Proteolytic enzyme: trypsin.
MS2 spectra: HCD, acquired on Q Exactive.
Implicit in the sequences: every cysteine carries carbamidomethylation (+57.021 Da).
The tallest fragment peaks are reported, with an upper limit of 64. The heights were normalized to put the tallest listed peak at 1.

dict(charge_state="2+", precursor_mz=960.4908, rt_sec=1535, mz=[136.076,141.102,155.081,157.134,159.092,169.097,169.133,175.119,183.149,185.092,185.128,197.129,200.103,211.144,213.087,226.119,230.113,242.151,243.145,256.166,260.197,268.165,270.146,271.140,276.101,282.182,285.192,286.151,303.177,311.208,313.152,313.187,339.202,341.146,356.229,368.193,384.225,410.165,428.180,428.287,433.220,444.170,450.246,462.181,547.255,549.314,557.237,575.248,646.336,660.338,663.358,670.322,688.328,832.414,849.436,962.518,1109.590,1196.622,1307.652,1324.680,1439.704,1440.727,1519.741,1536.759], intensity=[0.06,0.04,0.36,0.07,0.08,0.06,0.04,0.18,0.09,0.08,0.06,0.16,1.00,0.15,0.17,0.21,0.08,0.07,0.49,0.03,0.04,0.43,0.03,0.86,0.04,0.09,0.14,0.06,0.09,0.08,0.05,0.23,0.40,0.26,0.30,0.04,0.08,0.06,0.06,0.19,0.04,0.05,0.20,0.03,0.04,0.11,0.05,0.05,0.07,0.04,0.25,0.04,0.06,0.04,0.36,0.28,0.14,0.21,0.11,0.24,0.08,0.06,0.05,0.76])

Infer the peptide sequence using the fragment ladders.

A precursor at m/z 960.4908 with charge 2+ means a neutral mass of 1918.967 Da.

In the y series, reading runs from the C-terminus and begins at water plus a proton (19.018):
y1 175.119: +156.101 = R
y2 303.177: +128.058 = Q
y3 450.246: +147.069 = F
y4 549.314: +99.068 = V
y5 663.358: +114.044 = N
y6 849.436: +186.078 = W
y7 962.518: +113.082 = L/I
y8 1109.590: +147.072 = F
y9 1196.622: +87.032 = S
y10 1324.680: +128.058 = Q
y11 1439.704: +115.024 = D
y12 1536.759: +97.055 = P
Subtracting the last y ion from MH+: 383.22 = a gap, not read here

b series, N-terminal residue first, counted from a proton (1.007):
b? 200.103: +199.096 = perhaps A + Q (order unknown)
b? 271.140: +71.037 = A
b? 384.225: +113.085 = L/I

The steps fix [199.096 Da]ALPDQSFLWNVFQR, where a mass stands for residues that they leave open. Mass does not tell L from I, so L stands for either.

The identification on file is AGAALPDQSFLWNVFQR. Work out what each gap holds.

199.096 = AGA (calculated 199.096)
Its calculated mass is 1918.969 Da, and the precursor gives 1918.967.

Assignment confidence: 99%
Peak identities:
- 157.13: internal-AL-CO
- 159.09: W immonium
- 175.12: y1
- 183.15: internal-LP-CO
- 185.09: internal-PD-CO
- 185.13: internal-AL
- 200.10: b3
- 211.14: internal-LP
- 213.09: internal-PD
- 243.15: a4
- 256.17: internal-AAL
- 271.14: b4
- 282.18: internal-ALP
- 286.15: y2-NH3
- 303.18: y2
- 313.19: internal-GAAL
- 341.15: internal-PDQ
- 356.23: a5
- 384.23: b5
- 428.18: internal-PDQS
- 433.22: y3-NH3
- 450.25: y3
- 549.31: y4
- 575.25: internal-PDQSF
- 646.34: y5-NH3
- 663.36: y5
- 688.33: internal-PDQSFL
- 832.41: y6-NH3
- 849.44: y6
- 962.52: y7
- 1109.59: y8
- 1196.62: y9
- 1307.65: y10-NH3
- 1324.68: y10
- 1439.70: y11
- 1519.74: y12-NH3
- 1536.76: y12